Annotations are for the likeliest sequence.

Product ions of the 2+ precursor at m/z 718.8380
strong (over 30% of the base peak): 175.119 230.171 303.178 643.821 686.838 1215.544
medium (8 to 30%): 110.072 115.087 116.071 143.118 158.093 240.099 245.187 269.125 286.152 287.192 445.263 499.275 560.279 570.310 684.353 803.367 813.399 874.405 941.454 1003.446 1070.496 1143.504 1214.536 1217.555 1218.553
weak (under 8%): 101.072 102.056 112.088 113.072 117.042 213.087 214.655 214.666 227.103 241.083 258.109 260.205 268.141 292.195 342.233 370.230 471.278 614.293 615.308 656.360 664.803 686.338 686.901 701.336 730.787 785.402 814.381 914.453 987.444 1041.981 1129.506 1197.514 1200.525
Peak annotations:
m/z 101.072: imm. Q
m/z 102.056: imm. E
m/z 112.088: imm. R-NH3
m/z 158.093: y1-NH3
m/z 175.119: y1
m/z 230.171: cleaved tag
m/z 286.152: y2-NH3
m/z 287.192: b1
m/z 303.178: y2
m/z 370.230: b2-CH4SO
m/z 499.275: b3-CH4SO
m/z 560.279: y4
m/z 570.310: b4-CH4SO
m/z 684.353: b5-CH4SO
m/z 686.838: precursor-CH4SO^2
m/z 803.367: y6
m/z 813.399: b6-CH4SO
m/z 874.405: y7
m/z 941.454: b7-CH4SO
m/z 987.444: b7-H2O
m/z 1003.446: y8
m/z 1070.496: b8-CH4SO
Leading candidate: (+229.16)-GM(+15.99)EANEQEQR - confident
Molecular formula: C53[13C]4H94N17[15N]O23S
Monoisotopic mass: 1435.6564 Da
Explained intensity: 53%
Taxon: Mus musculus

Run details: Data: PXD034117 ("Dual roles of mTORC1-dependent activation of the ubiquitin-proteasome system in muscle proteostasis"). Species sampled: Mus musculus. The sample: material: skeletal muscle. The digesting enzyme was trypsin. Instrument: Q Exactive HF.